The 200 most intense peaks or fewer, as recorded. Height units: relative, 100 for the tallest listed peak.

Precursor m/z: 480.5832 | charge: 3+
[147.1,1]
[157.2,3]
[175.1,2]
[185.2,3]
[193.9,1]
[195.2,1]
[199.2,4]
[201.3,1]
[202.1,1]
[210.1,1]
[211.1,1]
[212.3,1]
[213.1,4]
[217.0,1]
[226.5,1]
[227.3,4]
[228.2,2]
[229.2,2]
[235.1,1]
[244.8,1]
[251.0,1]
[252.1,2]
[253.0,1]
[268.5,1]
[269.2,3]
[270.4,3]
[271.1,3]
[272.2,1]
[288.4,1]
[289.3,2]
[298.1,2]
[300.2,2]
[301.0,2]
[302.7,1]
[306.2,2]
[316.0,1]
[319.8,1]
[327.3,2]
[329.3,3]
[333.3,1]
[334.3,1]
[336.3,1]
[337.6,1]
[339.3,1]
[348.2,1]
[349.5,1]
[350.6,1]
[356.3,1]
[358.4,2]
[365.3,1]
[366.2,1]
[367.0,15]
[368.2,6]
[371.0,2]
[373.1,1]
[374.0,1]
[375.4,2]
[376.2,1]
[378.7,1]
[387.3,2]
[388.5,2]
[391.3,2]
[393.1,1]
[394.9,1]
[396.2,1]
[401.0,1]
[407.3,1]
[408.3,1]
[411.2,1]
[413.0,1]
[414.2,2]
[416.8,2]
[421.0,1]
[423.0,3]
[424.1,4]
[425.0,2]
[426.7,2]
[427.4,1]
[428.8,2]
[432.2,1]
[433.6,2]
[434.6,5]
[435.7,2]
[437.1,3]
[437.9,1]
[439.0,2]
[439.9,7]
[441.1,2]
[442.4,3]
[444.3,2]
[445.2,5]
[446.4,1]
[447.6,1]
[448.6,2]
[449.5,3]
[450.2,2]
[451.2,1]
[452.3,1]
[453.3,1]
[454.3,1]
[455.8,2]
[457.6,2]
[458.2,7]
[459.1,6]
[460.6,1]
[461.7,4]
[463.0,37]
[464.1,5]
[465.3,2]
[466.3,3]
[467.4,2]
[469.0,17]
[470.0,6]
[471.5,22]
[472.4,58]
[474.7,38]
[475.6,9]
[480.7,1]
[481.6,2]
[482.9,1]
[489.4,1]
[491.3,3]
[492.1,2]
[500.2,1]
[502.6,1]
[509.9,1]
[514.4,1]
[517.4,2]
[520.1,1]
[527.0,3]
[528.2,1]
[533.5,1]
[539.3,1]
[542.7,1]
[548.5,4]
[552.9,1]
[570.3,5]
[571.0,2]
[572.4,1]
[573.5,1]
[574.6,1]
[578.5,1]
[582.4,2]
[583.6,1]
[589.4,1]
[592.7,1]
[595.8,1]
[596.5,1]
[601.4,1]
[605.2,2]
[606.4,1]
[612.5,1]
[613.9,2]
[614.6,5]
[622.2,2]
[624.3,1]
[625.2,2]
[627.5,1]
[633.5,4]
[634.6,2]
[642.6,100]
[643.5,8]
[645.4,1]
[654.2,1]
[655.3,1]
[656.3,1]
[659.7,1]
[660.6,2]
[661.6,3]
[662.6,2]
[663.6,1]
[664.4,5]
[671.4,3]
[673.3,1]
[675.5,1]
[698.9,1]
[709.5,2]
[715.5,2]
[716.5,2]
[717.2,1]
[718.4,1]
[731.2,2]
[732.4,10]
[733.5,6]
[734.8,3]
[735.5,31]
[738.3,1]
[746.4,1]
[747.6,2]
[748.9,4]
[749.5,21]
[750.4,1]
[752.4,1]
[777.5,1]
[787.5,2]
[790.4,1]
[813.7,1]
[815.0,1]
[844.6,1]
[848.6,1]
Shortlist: {"GVGSSAISQLHNNR": "near certain"}
Mods: none | Share of listed intensity explained: 20%
Fragment ions:
474.7 → precursor-H2O^3+
642.6 → y12^2+
787.5 → b9

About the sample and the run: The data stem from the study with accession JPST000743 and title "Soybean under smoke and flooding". Recorded for this sample: organism: Glycine max. Protease used: trypsin. Instrument = LTQ Orbitrap. Low-resolution MS/MS; allow 0.5 m/z on fragment masses.